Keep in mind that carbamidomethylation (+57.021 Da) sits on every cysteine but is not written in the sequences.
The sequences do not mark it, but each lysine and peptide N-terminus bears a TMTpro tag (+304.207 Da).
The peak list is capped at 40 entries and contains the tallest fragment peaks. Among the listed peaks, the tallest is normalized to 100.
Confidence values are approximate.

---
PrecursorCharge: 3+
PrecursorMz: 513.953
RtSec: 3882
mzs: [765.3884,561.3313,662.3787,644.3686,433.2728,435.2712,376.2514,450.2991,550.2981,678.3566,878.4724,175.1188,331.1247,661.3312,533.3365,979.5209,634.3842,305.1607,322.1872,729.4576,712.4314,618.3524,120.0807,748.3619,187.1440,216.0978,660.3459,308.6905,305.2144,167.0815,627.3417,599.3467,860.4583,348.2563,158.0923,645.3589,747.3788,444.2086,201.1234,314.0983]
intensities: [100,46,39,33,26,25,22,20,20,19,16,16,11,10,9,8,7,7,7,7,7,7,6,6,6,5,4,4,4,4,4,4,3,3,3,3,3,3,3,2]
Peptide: AGQTLSQDLFR (almost certain)
Mods: only the fixed ones
Calculated monoisotopic mass: 1538.8377 Da
Bond coverage: 10 of 10
Source protein: 3-hydroxyisobutyryl-CoA hydrolase, mitochondrial (Hibch, Q5XIE6)
Protein's organism: Rattus norvegicus
Stretches of unproven order: none
Ion assignments: 175.1188 y1 +R, 322.1872 y2 +F, 435.2712 y3 +L, 550.2981 y4 +D, 678.3566 y5 +Q, 765.3884 y6 +S, 878.4724 y7 +L, 979.5209 y8 +T, 376.2514 b1 +A, 433.2728 b2 +G, 561.3313 b3 +Q, 662.3787 b4 +T, 158.0923 y1-NH3, 305.1607 y2-NH3, 660.3459 y5-H2O, 661.3312 y5-NH3, 747.3788 y6-H2O, 748.3619 y6-NH3, 860.4583 y7-H2O, 644.3686 b4-H2O, 645.3589 b4-NH3, 348.2563 a1, 533.3365 a3, 634.3842 a4, 201.1234 int LS, 216.0978 int SQ, 331.1247 int SQD, 444.2086 int LSQD, 120.0807 Imm-F, 305.2144 whole tag

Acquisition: The sample was obtained from Rattus norvegicus. Sample conditions: material: hippocampus; time: aged (70 weeks old at start); tmt mix: ethanol gavage and water gavage rats; fraction: 2. Protease for the digest: trypsin. Spectra from Q Exactive HF.